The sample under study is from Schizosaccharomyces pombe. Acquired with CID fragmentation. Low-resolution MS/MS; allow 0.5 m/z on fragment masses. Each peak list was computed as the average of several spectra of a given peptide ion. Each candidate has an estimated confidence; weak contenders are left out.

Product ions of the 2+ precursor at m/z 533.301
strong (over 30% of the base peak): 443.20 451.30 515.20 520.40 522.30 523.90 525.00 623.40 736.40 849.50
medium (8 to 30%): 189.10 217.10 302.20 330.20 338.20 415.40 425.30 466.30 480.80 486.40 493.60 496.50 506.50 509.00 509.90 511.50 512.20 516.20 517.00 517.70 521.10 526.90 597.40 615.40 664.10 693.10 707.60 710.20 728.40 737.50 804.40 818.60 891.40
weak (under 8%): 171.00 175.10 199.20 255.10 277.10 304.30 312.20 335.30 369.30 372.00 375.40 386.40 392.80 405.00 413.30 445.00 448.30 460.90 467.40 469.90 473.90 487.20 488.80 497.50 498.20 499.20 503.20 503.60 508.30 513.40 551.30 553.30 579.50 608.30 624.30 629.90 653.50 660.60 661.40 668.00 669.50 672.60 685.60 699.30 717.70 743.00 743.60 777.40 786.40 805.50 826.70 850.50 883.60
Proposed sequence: SELITAIYR, near certain
Molecular formula: C48H80N12O15 | Bonds covered: 7 of 8 | Protein match: ATP-binding cassette transporter abc2 (abc2, Q10185) | Protein positions: 344-352
Matched peaks: y1 = 175.10, a2 = 189.10, b2 = 217.10, a3 = 302.20, b3 = 330.20, y2 = 338.20, b4-H2O or y7^2 = 425.30, b4 = 443.20, y3 = 451.30, y4 = 522.30, precursor-H2O^2 = 523.90, b6-H2O = 597.40, b6 = 615.40, y5 = 623.40, y5+i = 624.30, b7 = 728.40, y6 = 736.40, y6+i = 737.50, y7 = 849.50, y7+i = 850.50, b8 = 891.40